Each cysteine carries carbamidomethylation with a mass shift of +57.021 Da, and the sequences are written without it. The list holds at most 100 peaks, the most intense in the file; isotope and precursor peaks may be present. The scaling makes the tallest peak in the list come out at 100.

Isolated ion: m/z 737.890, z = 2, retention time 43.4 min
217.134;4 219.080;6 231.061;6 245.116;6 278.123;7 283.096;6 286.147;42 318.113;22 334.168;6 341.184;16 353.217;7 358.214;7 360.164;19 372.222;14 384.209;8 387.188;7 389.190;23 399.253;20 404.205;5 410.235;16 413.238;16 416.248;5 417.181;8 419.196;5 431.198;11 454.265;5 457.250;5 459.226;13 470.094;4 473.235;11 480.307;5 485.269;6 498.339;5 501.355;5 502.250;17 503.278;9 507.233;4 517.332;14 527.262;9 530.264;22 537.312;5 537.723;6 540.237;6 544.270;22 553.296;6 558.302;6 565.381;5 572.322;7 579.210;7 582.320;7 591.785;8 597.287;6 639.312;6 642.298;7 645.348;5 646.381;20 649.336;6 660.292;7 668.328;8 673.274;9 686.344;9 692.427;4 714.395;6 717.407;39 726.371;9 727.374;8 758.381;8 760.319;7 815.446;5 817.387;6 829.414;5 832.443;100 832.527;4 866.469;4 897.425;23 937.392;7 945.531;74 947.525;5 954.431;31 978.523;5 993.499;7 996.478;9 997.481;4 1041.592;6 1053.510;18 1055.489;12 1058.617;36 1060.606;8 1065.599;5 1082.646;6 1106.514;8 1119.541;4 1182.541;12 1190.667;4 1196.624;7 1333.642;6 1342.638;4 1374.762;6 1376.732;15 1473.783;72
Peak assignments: 517.33 is y5; 646.38 is y6 +E; 717.41 is y7 +A; 832.44 is y8 +D; 945.53 is y9 +L; 1058.62 is y10 +L; 417.18 is b4; 530.26 is b5 +L; 758.38 is b7 +LD; 829.41 is b8 +A; 399.25 is y4-NH3; 1041.59 is y10-NH3; 318.11 is int(ADM); 358.21 is int(MLL); 387.19 is int(ETGV); 413.24 is int(LLDA); 431.20 is int(ADML)
Putative peptide: VADMLLDAETGVIK
Match probability: 0.90
Molecular formula: C64H111N15O22S
Theoretical neutral mass: 1473.7749 Da
Protein's organism: Flavobacterium johnsoniae
Neutral mass: 1473.765 Da
Residues the ladder does not order: V1-M4, T10-K14

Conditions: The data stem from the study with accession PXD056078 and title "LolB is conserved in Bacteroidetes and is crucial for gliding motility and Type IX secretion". Species of origin: Flavobacterium johnsoniae. Proteolysis was carried out with trypsin. Source instrument: timsTOF Pro.